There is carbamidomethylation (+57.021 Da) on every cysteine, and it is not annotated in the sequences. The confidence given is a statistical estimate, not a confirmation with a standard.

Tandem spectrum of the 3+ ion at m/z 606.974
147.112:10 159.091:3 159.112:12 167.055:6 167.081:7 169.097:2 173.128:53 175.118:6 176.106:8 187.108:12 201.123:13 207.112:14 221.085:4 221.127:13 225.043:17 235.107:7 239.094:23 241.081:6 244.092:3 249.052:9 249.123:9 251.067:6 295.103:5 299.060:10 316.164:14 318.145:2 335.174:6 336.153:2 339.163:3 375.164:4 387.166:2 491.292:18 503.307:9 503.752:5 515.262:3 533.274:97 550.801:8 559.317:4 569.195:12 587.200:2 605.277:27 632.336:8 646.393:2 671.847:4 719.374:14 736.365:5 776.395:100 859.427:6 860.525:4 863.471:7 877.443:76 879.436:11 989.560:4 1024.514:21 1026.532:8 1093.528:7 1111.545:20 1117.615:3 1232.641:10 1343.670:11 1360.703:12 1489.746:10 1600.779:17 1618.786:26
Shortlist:
#1 SLEEQDQETLRTLEK (near certain, 99%)
Calculated monoisotopic mass: 1817.9007 Da; Share of listed intensity explained: 23%; Source protein: Nestin (NES, P48681)
Matched peaks:
147.112 10 y1
159.091 3 ?
159.112 12 ?
167.055 6 ?
167.081 7 ?
169.097 2 ?
173.128 53 a2
175.118 6 ?
176.106 8 ?
187.108 12 ?
201.123 13 b2
207.112 14 ?
221.085 4 ?
221.127 13 ?
225.043 17 ?
235.107 7 ?
239.094 23 ?
241.081 6 ?
244.092 3 ?
249.052 9 ?
249.123 9 ?
251.067 6 ?
295.103 5 ?
299.060 10 ?
316.164 14 ?
318.145 2 ?
335.174 6 ?
336.153 2 ?
339.163 3 ?
375.164 4 ?
387.166 2 ?
491.292 18 ?
503.307 9 ?
503.752 5 ?
515.262 3 ?
533.274 97 ?
550.801 8 y9-NH3++
559.317 4 y9++
569.195 12 ?
587.200 2 ?
605.277 27 ?
632.336 8 ?
646.393 2 y5
671.847 4 y11-H2O++
719.374 14 ?
736.365 5 y12-H2O++
776.395 100 ?
859.427 6 ?
860.525 4 y7
863.471 7 ?
877.443 76 ?
879.436 11 ?
989.560 4 y8
1024.514 21 ?
1026.532 8 ?
1093.528 7 ?
1111.545 20 ?
1117.615 3 y9
1232.641 10 y10
1343.670 11 y11-NH3
1360.703 12 y11
1489.746 10 y12
1600.779 17 y13-H2O
1618.786 26 y13

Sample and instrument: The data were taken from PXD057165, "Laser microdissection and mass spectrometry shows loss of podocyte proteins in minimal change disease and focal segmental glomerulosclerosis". This sample is of Homo sapiens origin. Sample conditions: material: kidney glomeruli (laser-microdissected, FFPE biopsy); clinical group: membranous nephropathy. Enzymatic digestion was performed using trypsin. MS instrument: Q Exactive.